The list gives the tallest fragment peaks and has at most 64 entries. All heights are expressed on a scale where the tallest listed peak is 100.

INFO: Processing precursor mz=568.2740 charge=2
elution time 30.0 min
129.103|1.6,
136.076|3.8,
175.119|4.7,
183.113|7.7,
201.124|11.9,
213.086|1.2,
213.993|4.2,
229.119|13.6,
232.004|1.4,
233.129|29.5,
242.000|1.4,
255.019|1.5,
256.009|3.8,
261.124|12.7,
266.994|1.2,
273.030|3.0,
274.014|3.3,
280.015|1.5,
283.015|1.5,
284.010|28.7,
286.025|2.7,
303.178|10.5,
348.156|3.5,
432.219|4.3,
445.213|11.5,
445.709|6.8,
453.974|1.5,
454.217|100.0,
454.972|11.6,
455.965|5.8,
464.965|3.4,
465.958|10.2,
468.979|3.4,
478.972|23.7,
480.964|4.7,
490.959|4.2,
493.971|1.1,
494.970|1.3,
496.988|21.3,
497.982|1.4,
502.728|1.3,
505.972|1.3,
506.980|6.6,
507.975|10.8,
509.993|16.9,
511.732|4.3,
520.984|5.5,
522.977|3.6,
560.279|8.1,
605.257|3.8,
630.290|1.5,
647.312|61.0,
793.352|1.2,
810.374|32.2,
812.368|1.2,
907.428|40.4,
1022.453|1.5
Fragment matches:
175.119	y1+
303.178	y2+
432.219	y3+
560.279	y4+
647.312	y5+
810.374	y6+
907.428	y7+
454.217	y7++
1022.453	y8+
511.732	y8++
229.119	b2+
630.290	y5-NH3+
793.352	y6-NH3+
445.213	y7-H2O++
445.709	y7-NH3++
502.728	y8-H2O++
201.124	a2+
213.086	internal DP
233.129	internal PY-CO
261.124	internal PY
348.156	internal PYS
605.257	internal PYSQE
136.076	Imm-Y
Best hit: LDPYSQEQR 99%
Theoretical neutral mass: 1134.5306 Da | Explained intensity: 65% | Backbone bonds with an ion: 8 of 8 | From protein: Engulfment and cell motility protein 3 (ELMO3, Q96BJ8) | Protein positions: 301-309

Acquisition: Origin (species): Homo sapiens. Tandem mass spectra were obtained by HCD.